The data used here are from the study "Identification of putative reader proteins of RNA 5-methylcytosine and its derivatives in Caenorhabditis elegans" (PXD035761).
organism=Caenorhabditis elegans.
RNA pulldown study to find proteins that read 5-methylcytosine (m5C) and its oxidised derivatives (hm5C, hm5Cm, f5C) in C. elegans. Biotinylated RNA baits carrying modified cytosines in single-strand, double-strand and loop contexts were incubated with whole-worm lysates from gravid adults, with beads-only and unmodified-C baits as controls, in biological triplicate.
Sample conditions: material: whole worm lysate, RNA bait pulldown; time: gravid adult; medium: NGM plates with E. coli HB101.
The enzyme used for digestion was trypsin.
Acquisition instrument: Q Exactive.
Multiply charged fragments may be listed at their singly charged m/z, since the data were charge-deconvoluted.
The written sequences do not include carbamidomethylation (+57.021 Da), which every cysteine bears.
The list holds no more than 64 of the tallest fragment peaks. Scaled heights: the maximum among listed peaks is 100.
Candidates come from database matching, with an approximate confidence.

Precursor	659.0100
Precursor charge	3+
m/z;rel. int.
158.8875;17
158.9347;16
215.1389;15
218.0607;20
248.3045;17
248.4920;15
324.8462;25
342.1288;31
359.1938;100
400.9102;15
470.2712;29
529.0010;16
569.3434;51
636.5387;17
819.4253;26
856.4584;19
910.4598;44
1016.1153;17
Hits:
  RVVDVPEDFVAFEIPDK: probable
PTMs: none
Molecular formula: C91H139N21O28
Theoretical neutral mass: 1974.0098 Da
Share of listed intensity explained: 57%
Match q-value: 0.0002
Source protein: Hypoxanthine phosphoribosyltransferase (hprt-1, Q9NF11)
Location: 165-181
Organism: Caenorhabditis elegans
Fragment assignments:
PED internal	342.1288
y3+	359.1938
b4+	470.2712
b5+	569.3434
y7+	819.4253
b8+	910.4598